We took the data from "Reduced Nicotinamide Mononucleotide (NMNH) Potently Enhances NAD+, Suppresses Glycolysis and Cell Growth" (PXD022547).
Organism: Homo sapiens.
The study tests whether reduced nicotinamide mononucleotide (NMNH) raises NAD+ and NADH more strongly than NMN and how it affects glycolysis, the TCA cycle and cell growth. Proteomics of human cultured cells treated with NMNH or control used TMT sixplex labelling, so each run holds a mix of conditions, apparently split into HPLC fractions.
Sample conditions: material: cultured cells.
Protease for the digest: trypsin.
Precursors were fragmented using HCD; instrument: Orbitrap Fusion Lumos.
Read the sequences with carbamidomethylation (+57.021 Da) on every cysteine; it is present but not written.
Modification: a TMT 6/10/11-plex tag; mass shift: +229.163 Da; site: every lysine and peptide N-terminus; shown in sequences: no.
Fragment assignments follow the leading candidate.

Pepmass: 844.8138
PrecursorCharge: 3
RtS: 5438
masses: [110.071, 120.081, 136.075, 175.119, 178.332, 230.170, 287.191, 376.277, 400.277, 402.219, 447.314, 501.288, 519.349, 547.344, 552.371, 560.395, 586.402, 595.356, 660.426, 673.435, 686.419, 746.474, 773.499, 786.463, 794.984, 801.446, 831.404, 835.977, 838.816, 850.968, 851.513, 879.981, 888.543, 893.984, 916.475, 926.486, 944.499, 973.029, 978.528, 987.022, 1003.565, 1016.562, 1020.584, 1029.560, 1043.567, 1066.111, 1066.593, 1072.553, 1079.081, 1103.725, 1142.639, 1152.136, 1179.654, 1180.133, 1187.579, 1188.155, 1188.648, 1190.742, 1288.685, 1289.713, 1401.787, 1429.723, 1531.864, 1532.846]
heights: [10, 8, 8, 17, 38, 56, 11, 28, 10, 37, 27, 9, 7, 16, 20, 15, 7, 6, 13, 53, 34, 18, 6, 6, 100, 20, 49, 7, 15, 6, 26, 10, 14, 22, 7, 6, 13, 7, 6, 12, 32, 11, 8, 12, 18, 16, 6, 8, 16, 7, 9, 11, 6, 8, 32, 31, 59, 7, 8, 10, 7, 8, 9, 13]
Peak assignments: [(376.277, "y1"), (447.314, "y2"), (560.395, "y3"), (746.474, "y4"), (1103.725, "y5"), (552.371, "y5^2"), (673.435, "y7^2"), (794.984, "y9^2"), (851.513, "y10^2"), (1016.562, "y14^2"), (1066.111, "y15^2"), (287.191, "b1"), (402.219, "b2"), (501.288, "b3"), (831.404, "b7"), (944.499, "b8"), (1072.553, "b9"), (1187.579, "b10"), (1429.723, "b12"), (893.984, "b13^2"), (987.022, "b14^2"), (1043.567, "b15^2"), (1079.081, "b16^2"), (786.463, "y9-17^2"), (926.486, "b8-18"), (978.528, "b14-17^2"), (838.816, "p-18^3"), (230.170, "cleaved tag")]
Hits:
1. GDVGSADIQDLEKWLAK 0.99
Modified residues: only the fixed ones
Calculated mass: 2531.4204 Da
Explained intensity: 57%
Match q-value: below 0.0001
Source protein: Signal recognition particle receptor subunit beta (SRPRB, Q9Y5M8)
Location: 253-269
Measured neutral mass: 2531.420 Da
Residues whose order the peaks leave open: G4-D7, L11-E12